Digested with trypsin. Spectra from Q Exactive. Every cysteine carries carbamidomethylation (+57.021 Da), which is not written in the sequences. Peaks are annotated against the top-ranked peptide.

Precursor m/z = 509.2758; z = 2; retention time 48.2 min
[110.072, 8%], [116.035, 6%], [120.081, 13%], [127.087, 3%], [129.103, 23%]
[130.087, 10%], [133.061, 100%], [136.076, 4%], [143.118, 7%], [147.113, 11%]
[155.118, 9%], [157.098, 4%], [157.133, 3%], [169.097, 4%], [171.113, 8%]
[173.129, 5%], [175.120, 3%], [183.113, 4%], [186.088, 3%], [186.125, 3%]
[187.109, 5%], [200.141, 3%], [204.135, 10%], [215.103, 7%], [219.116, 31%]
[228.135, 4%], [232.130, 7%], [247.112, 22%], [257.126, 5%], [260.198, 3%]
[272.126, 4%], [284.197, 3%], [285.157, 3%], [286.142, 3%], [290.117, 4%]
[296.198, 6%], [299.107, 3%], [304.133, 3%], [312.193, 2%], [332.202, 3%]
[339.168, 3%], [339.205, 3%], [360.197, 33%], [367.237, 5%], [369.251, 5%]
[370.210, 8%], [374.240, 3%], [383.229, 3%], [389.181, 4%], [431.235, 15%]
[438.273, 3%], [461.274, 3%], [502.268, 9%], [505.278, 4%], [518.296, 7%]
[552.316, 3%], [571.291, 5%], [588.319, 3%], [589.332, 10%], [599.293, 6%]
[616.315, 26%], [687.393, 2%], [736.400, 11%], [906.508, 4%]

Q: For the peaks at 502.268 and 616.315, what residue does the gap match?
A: Difference 114.047, in line with asparagine (N) (residue mass 114.043).

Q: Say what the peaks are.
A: y1 (133.061); y2 (232.130); b2 (247.112); b3 (360.197); b4 (431.235); b5 (502.268); b6 (616.315); y1-NH3 (116.035); y2-NH3 (215.103); y3-NH3 (272.126); b2-CH4SO (183.113); b3-CH4SO (296.198); b4-CH4SO (367.237); b5-CH4SO (438.273); b6-CH4SO (552.316); b6-NH3 (599.293); a2 (219.116); a3 (332.202); a6 (588.319); internal GV-CO (129.103); internal LG-CO (143.118); internal GV (157.098); internal LG (171.113); internal AN (186.088); internal NL-CO (200.141); internal NL (228.135); internal AAN (257.126); internal VIA (284.197); internal NLG (285.157); internal IAAN (370.210)

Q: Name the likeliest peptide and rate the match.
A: M(ox)VIAANLGVN
Confidence in the match: 99%

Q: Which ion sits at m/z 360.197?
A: Peak m/z 360.197 -> b3: the first 3 residues (MVI), charge 1+.

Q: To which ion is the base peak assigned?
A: Peak at m/z 133.061, assigned y1: the last residue (N), charge 1+.

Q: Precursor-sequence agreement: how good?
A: With a calculated m/z of 509.2735, the error comes to +4.5 ppm.

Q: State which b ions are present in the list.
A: b2, b3, b4, b5 and b6.